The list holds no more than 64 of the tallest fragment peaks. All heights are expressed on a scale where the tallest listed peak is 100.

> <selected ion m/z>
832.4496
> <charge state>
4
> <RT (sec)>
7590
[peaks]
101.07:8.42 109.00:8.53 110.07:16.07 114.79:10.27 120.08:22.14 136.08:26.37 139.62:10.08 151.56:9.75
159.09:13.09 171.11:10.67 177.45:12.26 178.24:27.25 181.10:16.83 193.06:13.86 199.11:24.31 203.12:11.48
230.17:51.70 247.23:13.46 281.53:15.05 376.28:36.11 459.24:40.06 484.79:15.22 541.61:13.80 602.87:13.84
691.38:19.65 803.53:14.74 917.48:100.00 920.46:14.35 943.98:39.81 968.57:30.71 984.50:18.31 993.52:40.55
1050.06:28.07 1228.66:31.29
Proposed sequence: RVATPVDWK(+229.16)DGDSVMVLPTIPEDEAK(+229.16), low
Precursor neutral mass: 3325.769 Da
Assignments:
y1	376.28
y4	691.38
y6	917.48
y6++	459.24
y9	1228.66
b15++	943.98
b16++	993.52
b17++	1050.06
b25+++	984.50
b2-NH3++	120.08
int VA	171.11
int TP-H2O	181.10
int TP	199.11
immonium W	159.09
cleaved tag	230.17

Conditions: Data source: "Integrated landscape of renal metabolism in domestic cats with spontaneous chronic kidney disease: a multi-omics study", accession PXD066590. The sample originates from Felis catus. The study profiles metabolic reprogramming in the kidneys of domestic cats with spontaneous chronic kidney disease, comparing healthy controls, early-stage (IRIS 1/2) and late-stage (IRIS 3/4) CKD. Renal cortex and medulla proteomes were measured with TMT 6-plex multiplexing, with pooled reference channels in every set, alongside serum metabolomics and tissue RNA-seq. Protease used: trypsin. Spectra from Orbitrap Fusion Lumos.